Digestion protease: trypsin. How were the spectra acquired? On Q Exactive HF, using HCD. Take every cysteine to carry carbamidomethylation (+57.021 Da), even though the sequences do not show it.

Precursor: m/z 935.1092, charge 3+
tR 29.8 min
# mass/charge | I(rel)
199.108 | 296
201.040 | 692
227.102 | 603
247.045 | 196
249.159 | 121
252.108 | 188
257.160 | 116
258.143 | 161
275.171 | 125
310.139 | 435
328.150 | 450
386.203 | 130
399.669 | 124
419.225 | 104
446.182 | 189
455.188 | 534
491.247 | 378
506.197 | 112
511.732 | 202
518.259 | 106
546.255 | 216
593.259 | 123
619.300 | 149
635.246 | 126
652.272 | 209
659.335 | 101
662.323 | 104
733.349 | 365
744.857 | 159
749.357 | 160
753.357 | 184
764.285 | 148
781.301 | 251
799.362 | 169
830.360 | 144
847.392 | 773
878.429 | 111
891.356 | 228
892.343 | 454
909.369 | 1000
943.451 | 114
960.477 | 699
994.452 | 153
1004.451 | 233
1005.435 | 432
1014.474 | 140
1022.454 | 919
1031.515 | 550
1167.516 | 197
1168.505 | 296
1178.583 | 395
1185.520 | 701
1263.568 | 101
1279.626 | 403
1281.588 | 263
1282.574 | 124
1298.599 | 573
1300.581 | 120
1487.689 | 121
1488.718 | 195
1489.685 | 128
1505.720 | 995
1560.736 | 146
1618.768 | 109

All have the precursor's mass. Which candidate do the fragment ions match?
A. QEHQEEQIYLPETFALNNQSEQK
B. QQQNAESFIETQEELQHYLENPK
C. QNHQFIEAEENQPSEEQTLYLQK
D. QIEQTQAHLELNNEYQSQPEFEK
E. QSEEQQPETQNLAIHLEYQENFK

Candidate A, QEHQEEQIYLPETFALNNQSEQK.

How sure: high, 99%
Peak identities:
- 199.108: internal PE-28
- 227.102: internal PE
- 257.160: y2-18
- 258.143: y2-17
- 275.171: y2
- 310.139: internal PET-18
- 328.150: internal PET
- 386.203: y3-18
- 446.182: b7-18^2
- 455.188: b7^2
- 491.247: y4
- 506.197: b4-17
- 511.732: b8^2
- 546.255: internal PETFA
- 593.259: b9^2
- 619.300: y5
- 635.246: b5-17
- 652.272: b5
- 733.349: y6
- 744.857: y13-17^2
- 753.357: y13^2
- 764.285: b6-17
- 781.301: b6
- 830.360: y7-17
- 847.392: y7
- 891.356: b7-18
- 892.343: b7-17
- 909.369: b7
- 943.451: y8-17
- 960.477: y8
- 994.452: a8
- 1004.451: b8-18
- 1005.435: b8-17
- 1014.474: y9-17
- 1022.454: b8
- 1031.515: y9
- 1167.516: b9-18
- 1168.505: b9-17
- 1178.583: y10
- 1185.520: b9
- 1279.626: y11
- 1281.588: b10-17
- 1298.599: b10
- 1505.720: y13